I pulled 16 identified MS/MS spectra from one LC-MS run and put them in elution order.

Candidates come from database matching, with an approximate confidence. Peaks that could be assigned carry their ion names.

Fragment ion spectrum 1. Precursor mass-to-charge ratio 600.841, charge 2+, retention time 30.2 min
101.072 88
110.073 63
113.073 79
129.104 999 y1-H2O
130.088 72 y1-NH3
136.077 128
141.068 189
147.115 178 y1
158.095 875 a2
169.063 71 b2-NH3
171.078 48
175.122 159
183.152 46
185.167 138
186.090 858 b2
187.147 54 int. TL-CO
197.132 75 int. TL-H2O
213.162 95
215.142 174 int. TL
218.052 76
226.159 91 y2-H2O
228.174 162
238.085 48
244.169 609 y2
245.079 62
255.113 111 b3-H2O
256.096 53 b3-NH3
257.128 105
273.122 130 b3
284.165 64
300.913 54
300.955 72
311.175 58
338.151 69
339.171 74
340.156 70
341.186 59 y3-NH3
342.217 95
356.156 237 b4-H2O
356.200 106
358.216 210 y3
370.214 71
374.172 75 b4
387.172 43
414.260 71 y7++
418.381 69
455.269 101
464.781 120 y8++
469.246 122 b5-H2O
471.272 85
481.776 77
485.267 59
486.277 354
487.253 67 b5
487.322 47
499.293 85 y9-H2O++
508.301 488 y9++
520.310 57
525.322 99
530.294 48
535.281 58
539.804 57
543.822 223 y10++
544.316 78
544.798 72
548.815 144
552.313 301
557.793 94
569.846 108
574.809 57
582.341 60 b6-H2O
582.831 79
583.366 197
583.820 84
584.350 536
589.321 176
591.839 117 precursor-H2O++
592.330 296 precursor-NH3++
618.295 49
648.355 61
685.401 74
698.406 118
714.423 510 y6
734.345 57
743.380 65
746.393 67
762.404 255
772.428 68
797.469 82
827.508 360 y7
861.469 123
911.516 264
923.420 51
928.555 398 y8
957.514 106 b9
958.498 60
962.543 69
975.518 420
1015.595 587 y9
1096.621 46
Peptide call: NASTLLDKNPK
How sure: very high, 99%
Calculated mass: 1199.6510 Da | From protein: YhgE/Pip domain-containing protein (RAK27_01965, A0AAW9K0X0) | Species: Carnobacterium maltaromaticum | Neutral mass: 1199.667 Da

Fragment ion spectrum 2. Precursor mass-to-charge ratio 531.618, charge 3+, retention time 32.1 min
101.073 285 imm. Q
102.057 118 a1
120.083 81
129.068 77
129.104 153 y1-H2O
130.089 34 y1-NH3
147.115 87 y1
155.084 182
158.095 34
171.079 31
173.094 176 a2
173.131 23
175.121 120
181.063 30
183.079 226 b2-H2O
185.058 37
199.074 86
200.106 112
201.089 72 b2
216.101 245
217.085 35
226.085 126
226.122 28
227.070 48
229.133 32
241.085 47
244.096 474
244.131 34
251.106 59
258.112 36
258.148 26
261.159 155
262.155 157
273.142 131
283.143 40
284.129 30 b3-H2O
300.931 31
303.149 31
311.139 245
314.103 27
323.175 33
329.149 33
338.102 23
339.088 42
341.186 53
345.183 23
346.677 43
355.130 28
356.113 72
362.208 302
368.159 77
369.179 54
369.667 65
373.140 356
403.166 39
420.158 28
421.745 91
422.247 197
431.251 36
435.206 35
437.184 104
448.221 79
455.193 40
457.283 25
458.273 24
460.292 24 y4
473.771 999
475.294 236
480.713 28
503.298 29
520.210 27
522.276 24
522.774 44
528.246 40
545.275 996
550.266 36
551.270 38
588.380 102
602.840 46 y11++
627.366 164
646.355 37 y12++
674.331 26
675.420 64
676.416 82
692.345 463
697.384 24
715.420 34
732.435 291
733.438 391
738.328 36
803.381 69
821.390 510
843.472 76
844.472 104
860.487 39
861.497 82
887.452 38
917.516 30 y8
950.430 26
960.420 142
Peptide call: EATSSSLSELQGQKK
How sure: high, 90%
Calculated mass: 1591.8053 Da | From protein: Large ribosomal subunit protein bL9 (rplI, A0AAW9K4U2) | Species: Carnobacterium maltaromaticum | Neutral mass: 1591.832 Da
Probably co-isolated: EAQGSILTNK [z=2] - y2 (261.159); b3 (329.149); y3 (362.208); y4 (475.294); y5 (588.380); y7 (732.435)

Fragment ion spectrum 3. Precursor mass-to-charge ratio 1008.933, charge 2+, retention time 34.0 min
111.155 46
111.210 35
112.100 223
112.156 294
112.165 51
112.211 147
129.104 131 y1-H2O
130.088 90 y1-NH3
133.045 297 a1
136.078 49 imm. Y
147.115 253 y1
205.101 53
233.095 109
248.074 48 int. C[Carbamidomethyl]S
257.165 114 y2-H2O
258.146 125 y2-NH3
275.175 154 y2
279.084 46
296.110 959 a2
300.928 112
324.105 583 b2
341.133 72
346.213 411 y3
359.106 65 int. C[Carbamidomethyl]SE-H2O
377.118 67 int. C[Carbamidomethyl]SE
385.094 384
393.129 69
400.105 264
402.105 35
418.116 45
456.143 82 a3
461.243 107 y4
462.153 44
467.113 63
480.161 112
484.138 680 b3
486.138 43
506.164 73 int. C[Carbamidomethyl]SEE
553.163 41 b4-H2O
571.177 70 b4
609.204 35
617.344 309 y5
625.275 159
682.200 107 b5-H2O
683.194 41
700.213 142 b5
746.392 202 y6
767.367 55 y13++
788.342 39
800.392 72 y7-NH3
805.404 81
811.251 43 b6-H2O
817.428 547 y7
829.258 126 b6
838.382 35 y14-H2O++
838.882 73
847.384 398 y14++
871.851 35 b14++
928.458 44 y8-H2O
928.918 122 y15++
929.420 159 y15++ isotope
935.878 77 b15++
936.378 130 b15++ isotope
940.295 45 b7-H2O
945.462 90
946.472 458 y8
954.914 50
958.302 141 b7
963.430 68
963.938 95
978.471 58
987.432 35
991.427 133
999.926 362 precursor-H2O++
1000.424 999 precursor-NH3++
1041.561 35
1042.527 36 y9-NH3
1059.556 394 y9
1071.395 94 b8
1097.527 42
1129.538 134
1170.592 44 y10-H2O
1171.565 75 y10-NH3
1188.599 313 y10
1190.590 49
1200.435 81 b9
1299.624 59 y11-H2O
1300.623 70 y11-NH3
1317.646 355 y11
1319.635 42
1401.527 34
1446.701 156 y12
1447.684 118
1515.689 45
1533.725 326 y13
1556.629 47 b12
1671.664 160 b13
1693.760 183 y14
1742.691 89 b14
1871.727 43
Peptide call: C[Carbamidomethyl]YC[Carbamidomethyl]SEEELEAERDAQK
How sure: very high, 99%
Calculated mass: 2015.8201 Da | From protein: Glutamate--tRNA ligase (gltX, A0AAW9K4M5) | Species: Carnobacterium maltaromaticum | Neutral mass: 2015.851 Da

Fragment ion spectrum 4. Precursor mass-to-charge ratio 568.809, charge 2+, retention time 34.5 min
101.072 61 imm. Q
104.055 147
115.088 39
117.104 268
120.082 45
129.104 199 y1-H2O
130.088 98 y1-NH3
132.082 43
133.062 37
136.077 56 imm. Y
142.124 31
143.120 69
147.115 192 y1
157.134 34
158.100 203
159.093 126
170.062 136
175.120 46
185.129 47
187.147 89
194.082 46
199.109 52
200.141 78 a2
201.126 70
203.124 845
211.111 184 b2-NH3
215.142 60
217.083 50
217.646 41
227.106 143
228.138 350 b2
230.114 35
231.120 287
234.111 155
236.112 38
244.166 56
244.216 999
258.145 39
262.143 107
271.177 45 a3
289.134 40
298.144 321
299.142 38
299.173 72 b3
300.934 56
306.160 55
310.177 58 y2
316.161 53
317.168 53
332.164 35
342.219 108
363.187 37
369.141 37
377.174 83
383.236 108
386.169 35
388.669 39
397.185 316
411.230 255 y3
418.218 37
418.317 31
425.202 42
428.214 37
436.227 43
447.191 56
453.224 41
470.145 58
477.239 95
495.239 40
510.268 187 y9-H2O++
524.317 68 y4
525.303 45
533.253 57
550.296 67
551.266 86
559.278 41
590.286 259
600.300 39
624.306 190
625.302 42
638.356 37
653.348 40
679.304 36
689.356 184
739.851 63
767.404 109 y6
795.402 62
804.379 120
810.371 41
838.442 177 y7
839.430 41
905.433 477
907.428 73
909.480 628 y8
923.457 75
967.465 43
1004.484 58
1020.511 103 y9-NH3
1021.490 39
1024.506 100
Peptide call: VQAANELTYK
How sure: very high, 99%
Calculated mass: 1135.5873 Da | From protein: Uncharacterized protein (RAK27_02675, A0AAW9JQF5) | Species: Carnobacterium maltaromaticum | Neutral mass: 1135.603 Da

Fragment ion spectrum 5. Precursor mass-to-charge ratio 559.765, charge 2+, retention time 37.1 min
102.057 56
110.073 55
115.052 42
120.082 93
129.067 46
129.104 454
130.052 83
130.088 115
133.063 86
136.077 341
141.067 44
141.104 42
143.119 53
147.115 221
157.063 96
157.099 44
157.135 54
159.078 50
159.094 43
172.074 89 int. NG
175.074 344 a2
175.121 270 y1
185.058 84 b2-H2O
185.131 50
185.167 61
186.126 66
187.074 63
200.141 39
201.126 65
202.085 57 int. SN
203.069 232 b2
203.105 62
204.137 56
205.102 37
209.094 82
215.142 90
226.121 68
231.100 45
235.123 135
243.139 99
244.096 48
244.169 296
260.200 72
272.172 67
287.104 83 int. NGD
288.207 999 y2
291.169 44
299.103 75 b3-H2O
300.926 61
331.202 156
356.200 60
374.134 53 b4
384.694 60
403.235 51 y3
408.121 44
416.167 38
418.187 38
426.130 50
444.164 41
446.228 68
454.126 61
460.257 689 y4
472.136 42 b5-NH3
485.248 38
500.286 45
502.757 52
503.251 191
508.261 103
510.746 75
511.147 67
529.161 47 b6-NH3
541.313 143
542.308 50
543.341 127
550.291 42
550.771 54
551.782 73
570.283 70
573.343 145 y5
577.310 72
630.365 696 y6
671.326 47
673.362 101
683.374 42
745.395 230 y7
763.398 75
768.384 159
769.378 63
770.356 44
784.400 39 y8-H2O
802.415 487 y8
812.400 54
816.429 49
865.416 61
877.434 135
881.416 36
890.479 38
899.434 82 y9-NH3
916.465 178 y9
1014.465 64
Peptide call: DSNGDGIGDLR
How sure: very high, 99%
Calculated mass: 1117.5000 Da | From protein: Alpha,alpha-phosphotrehalase (treC, A0AAW9K4P6) | Species: Carnobacterium maltaromaticum | Neutral mass: 1117.515 Da

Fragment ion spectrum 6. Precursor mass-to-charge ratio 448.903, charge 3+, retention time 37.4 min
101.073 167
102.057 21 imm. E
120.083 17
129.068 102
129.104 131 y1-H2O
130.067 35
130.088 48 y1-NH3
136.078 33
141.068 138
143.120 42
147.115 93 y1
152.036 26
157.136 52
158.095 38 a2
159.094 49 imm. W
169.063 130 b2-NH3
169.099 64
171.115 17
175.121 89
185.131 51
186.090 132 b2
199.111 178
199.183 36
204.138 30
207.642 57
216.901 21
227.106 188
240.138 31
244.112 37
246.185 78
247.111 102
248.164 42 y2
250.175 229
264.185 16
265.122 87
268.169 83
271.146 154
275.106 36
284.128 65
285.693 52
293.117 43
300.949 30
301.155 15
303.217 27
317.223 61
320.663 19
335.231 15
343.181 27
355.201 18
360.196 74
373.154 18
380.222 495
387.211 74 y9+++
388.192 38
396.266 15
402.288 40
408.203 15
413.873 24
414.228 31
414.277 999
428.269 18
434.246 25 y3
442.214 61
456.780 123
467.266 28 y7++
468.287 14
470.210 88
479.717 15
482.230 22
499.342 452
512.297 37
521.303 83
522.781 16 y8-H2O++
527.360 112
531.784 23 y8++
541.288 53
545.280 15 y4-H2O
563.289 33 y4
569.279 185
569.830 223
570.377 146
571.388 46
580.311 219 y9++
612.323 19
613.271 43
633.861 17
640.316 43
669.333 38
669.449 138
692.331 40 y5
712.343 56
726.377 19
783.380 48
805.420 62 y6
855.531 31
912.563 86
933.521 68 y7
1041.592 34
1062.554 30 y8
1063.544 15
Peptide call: ANPEKLEEWTK
How sure: high, 90%
Calculated mass: 1343.6721 Da | From protein: Glycine betaine ABC transporter substrate-binding protein (RAK27_16960, A0AAW9K3H3) | Species: Carnobacterium maltaromaticum | Neutral mass: 1343.687 Da
Probably co-isolated: IAVMYDGK [z=2] - b2 (185.131); y2 (204.138); y4 (482.230); y5 (613.271); y6 (712.343); y7 (783.380)

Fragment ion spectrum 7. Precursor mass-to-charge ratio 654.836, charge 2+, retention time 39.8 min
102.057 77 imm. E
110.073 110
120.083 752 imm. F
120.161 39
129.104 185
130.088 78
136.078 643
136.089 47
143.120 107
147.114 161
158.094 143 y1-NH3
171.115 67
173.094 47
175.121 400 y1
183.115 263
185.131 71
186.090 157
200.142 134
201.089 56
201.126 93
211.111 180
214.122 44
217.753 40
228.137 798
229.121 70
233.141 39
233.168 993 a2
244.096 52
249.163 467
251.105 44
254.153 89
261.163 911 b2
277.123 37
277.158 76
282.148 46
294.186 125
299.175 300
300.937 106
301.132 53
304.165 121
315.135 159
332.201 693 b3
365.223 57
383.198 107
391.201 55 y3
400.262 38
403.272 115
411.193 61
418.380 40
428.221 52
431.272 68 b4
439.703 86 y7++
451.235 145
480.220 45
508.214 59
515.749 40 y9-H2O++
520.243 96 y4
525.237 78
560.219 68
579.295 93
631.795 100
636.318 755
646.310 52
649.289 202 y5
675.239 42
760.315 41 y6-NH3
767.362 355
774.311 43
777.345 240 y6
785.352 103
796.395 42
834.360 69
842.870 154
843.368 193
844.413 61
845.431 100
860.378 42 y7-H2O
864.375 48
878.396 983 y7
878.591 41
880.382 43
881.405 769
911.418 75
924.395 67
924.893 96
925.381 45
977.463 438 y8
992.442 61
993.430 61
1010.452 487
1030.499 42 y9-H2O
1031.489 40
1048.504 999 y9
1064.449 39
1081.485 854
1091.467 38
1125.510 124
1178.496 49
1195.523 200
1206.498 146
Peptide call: FLAVTQEETDR
How sure: very high, 99%
Calculated mass: 1307.6357 Da | Neutral mass: 1307.657 Da
Probably co-isolated: INAENMGQFER [z=2] - b2 (228.137); b3 (299.175); y2 (304.165); b4 (428.221); y3 (451.235); y4 (579.295); y5 (636.318); y6 (767.362); y7 (881.405); y8 (1010.452); y9 (1081.485)

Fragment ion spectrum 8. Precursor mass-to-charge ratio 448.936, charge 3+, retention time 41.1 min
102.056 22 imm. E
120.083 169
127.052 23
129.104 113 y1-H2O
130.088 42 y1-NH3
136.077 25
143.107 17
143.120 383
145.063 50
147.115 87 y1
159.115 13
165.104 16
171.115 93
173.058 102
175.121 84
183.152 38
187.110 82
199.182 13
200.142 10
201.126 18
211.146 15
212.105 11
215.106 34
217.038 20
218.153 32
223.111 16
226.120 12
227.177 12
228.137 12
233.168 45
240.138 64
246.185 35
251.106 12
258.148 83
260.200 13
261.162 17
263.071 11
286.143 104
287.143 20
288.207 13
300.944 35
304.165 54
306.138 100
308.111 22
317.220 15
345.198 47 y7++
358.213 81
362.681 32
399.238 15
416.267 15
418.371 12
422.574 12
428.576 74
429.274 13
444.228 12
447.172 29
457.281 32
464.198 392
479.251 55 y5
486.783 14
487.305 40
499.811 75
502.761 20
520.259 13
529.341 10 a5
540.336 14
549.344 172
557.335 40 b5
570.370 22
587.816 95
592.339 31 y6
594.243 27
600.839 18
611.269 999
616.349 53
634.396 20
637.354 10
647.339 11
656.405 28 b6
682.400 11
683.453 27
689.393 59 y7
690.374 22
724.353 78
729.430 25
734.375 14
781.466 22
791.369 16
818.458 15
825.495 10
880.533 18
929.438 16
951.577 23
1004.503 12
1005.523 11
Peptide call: KISVEVPIGSTSK
How sure: high, 90%
Calculated mass: 1343.7660 Da | From protein: Endolytic murein transglycosylase (mltG, A0AAW9K061) | Species: Carnobacterium maltaromaticum | Neutral mass: 1343.786 Da
Probably co-isolated: DGLFC[Carbamidomethyl]ER [z=2] - b2 (173.058); y1 (175.121); b3 (286.143); y2 (304.165); y3 (464.198); y4 (611.269); y5 (724.353)

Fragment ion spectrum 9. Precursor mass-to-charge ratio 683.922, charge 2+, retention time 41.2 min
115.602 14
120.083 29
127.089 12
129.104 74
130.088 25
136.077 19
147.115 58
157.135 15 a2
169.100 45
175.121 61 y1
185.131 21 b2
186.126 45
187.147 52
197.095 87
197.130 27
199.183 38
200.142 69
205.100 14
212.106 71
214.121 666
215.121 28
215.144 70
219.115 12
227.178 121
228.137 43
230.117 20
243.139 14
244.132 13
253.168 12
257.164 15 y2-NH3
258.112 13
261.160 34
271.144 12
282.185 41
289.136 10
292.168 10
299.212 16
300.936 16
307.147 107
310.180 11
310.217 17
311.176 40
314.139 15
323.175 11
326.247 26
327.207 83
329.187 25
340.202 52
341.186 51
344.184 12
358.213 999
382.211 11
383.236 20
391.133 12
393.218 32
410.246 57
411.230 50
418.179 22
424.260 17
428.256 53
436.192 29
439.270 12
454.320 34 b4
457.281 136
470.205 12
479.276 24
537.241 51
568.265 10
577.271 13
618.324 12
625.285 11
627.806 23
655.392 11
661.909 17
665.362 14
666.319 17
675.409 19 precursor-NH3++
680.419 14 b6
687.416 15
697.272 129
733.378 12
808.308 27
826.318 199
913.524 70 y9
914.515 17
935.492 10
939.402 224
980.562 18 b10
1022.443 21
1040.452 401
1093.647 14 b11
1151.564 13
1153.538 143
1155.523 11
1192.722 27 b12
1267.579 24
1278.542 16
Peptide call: LALRPEGTAAIVR
How sure: high, 90%
Calculated mass: 1365.8092 Da | From protein: Histidine--tRNA ligase (hisS, A0AAW9JWI3) | Species: Carnobacterium maltaromaticum | Neutral mass: 1365.829 Da
Probably co-isolated: VNITLEC[Carbamidomethyl]TEC[Carbamidomethyl]K [z=2] - y1 (147.115); b2 (214.121); y2 (307.147); b3 (327.207); b4 (428.256); y3 (436.192); y4 (537.241); y5 (697.272); y6 (826.318); y7 (939.402); y8 (1040.452); y9 (1153.538); y10 (1267.579)

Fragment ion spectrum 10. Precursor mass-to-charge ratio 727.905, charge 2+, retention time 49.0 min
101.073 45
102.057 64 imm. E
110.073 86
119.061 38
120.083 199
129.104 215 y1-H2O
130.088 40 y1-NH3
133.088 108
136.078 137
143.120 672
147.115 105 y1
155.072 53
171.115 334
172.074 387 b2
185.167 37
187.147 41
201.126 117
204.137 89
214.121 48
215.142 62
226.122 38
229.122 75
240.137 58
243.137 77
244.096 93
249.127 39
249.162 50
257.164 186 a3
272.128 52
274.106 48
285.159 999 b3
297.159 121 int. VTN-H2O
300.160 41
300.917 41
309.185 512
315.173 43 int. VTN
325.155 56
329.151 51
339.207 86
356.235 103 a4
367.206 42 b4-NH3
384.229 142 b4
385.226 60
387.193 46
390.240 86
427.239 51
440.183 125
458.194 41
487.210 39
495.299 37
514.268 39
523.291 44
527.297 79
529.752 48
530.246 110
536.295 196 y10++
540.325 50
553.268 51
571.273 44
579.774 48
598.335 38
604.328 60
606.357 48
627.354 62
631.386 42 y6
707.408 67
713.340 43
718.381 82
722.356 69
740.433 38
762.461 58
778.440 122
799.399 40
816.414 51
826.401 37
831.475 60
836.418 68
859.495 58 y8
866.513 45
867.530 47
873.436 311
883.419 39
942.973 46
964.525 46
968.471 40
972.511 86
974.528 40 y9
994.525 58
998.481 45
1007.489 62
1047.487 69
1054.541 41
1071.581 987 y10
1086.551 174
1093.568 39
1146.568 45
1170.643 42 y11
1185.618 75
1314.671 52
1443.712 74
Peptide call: GNLVPDEVTNGIVK
How sure: very high, 99%
Calculated mass: 1453.7777 Da | From protein: Adenylate kinase (adk, A0AAW9JXV1) | Species: Carnobacterium maltaromaticum | Neutral mass: 1453.795 Da

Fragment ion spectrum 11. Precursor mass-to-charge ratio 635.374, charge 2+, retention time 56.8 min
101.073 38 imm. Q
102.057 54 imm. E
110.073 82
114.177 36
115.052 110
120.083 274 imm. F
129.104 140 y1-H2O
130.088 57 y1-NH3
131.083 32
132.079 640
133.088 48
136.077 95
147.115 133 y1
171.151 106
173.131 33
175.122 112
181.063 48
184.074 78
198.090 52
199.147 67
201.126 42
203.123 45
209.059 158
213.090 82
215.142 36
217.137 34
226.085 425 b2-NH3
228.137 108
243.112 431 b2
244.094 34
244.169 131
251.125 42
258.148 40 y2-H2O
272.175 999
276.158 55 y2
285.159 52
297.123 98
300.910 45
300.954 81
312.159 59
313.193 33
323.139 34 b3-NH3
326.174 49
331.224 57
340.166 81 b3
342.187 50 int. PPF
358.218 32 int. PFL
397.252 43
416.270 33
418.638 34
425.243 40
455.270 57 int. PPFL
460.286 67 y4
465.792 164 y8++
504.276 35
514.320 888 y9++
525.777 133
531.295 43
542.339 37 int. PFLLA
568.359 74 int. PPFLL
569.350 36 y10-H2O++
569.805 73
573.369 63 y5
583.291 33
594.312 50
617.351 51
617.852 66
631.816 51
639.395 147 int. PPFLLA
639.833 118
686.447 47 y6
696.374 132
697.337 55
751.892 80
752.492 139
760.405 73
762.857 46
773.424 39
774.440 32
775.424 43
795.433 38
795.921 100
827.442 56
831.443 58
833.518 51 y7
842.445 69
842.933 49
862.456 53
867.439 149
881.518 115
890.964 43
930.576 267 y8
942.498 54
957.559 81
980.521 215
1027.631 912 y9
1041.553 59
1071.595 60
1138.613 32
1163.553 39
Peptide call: NQPPFLLAIEK
How sure: very high, 99%
Calculated mass: 1268.7129 Da | From protein: Class I SAM-dependent methyltransferase (RAK27_15310, A0AAW9KD34) | Species: Carnobacterium maltaromaticum | Neutral mass: 1268.733 Da

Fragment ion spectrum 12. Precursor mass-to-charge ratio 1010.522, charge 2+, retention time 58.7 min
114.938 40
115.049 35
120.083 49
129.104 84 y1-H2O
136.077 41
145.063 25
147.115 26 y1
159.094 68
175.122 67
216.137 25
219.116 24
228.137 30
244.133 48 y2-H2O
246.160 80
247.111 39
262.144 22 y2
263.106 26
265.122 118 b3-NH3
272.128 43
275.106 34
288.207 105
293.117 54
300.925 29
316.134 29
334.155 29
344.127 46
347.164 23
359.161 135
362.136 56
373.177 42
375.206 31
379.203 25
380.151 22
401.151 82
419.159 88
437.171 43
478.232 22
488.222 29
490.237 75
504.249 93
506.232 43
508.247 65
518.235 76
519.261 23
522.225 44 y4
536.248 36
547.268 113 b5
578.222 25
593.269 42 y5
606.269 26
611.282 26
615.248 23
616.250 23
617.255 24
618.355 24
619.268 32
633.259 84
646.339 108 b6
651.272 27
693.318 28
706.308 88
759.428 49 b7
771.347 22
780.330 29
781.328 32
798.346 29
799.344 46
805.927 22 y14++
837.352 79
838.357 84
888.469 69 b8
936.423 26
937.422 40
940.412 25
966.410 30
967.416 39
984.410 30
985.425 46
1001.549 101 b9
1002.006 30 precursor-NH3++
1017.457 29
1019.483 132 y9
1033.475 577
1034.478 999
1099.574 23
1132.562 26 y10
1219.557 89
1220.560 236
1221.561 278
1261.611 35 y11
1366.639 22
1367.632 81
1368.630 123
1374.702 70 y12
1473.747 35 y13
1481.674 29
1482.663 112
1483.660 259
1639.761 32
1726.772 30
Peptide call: [Gln->pyro-Glu]-QGIQHVIEIPLTDAEMDK
How sure: very high, 99%
Calculated mass: 2018.9983 Da | From protein: L-lactate dehydrogenase (ldh, A0AAW9JQR5) | Species: Carnobacterium maltaromaticum | Neutral mass: 2019.029 Da
Probably co-isolated: EYSGVDFWPVMSDEEAR [z=2] - y1 (175.122); y2 (246.160); b2 (293.117); b3 (380.151); b4 (437.171); y4 (504.249); b6 (651.272); y6 (706.308); y7 (837.352); y8 (936.423); y9 (1033.475); y10 (1219.557)

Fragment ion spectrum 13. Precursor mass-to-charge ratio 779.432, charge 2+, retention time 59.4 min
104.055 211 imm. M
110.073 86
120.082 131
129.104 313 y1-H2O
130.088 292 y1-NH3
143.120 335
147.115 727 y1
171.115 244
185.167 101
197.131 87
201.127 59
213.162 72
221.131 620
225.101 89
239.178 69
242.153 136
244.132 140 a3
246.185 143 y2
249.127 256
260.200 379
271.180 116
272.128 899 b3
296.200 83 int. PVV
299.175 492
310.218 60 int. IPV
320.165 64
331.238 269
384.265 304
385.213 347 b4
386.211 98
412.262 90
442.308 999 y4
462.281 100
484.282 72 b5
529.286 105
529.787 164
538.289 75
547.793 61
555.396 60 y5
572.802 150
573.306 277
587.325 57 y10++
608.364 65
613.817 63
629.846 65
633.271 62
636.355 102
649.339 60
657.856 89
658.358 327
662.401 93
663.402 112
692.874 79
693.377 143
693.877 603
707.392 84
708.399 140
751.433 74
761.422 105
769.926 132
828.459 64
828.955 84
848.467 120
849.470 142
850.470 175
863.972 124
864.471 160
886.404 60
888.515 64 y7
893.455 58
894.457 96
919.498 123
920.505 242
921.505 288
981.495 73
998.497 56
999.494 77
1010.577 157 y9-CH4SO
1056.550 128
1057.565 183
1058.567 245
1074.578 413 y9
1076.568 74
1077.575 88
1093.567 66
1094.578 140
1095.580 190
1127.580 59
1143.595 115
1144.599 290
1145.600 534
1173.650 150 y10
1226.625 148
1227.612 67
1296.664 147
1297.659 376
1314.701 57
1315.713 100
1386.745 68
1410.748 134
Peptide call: DGVLVGEM[Oxidation]WIPVVK
How sure: very high, 99%
Calculated mass: 1556.8273 Da | From protein: GyrI-like domain-containing protein (RAK27_00725, A0AAW9JRG8) | Species: Carnobacterium maltaromaticum | Neutral mass: 1556.849 Da

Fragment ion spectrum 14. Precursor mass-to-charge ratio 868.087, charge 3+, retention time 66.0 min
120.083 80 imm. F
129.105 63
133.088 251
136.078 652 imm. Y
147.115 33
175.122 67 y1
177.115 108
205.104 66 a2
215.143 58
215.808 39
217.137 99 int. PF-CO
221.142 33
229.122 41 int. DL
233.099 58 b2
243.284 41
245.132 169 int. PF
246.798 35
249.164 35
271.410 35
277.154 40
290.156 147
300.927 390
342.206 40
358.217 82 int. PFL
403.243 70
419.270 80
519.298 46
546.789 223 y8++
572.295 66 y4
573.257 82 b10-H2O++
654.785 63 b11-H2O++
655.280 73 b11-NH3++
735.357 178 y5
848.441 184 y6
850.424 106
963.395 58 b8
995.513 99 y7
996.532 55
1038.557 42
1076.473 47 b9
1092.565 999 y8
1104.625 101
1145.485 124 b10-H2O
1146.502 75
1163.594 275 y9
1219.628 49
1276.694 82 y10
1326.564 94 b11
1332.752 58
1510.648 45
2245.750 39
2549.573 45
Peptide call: TMNEKEDDLSYLAPFLYSFYR
How sure: high, 90%
Calculated mass: 2601.2097 Da | From protein: GNAT family N-acetyltransferase (RAK27_01375, A0AAW9JYM9) | Species: Carnobacterium maltaromaticum | Neutral mass: 2601.239 Da

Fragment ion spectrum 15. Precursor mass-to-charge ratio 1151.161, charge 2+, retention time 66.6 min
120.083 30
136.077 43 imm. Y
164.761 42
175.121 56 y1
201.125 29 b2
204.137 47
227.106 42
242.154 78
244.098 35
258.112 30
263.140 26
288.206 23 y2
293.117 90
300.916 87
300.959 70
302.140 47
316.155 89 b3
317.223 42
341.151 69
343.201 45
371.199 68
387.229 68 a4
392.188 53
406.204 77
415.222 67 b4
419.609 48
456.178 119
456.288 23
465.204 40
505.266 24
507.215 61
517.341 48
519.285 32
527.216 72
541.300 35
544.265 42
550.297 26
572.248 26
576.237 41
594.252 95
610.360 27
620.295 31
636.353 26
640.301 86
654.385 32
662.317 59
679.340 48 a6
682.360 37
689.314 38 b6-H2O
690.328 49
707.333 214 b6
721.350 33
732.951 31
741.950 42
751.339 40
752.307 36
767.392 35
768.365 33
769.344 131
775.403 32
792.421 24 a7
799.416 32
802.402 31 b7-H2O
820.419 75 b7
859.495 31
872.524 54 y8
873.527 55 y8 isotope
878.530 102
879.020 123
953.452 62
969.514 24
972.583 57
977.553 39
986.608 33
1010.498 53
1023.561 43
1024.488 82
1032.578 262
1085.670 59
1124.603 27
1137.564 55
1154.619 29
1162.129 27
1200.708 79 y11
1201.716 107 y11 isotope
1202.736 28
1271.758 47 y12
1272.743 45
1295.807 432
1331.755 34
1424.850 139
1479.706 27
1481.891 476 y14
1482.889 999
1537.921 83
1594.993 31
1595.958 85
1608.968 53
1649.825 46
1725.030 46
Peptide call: LSDVYEIPLATNIGTAEILLR
How sure: high, 90%
Calculated mass: 2300.2628 Da | From protein: Methylglyoxal synthase (mgsA, A0AAW9K6P3) | Species: Carnobacterium maltaromaticum | Neutral mass: 2300.307 Da

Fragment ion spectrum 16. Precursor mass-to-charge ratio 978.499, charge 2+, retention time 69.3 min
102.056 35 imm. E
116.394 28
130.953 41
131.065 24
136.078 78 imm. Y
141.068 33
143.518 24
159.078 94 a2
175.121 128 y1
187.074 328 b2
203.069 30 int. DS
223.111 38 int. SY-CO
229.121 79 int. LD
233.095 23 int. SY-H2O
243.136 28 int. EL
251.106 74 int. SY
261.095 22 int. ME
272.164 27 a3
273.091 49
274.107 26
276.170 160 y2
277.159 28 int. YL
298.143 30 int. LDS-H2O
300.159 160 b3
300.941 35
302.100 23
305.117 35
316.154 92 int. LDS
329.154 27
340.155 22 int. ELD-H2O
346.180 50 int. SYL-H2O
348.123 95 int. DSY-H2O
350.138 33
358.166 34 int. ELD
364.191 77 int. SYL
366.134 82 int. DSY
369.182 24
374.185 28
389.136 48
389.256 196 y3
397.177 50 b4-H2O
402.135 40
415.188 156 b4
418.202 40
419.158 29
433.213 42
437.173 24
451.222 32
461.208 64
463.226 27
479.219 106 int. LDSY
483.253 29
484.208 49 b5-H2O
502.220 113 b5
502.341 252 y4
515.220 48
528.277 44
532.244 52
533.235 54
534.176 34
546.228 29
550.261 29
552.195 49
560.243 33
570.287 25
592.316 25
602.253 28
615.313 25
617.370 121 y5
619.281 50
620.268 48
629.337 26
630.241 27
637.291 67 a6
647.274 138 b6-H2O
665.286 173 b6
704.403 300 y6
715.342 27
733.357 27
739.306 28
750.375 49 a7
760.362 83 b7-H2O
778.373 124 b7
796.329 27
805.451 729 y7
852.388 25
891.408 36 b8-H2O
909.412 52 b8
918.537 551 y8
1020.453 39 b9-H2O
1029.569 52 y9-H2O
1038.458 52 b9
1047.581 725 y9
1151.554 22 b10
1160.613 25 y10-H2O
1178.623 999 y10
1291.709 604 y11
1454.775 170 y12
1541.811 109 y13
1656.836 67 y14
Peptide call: GELDSYLMEITSDILTR
How sure: very high, 99%
Calculated mass: 1954.9558 Da | Neutral mass: 1954.983 Da

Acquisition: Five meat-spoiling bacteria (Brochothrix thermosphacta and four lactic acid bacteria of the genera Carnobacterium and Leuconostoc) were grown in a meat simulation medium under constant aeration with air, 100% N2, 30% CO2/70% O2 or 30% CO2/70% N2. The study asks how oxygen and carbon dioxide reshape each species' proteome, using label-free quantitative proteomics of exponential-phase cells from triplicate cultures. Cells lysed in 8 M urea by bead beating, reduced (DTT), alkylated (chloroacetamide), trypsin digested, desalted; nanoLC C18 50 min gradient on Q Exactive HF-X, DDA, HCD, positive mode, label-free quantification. Sample conditions: material: bacterial cells; medium: meat simulation medium; time: exponential growth phase. Digestion was done with trypsin. Spectra were acquired by HCD fragmentation; the instrument was Q Exactive HF-X.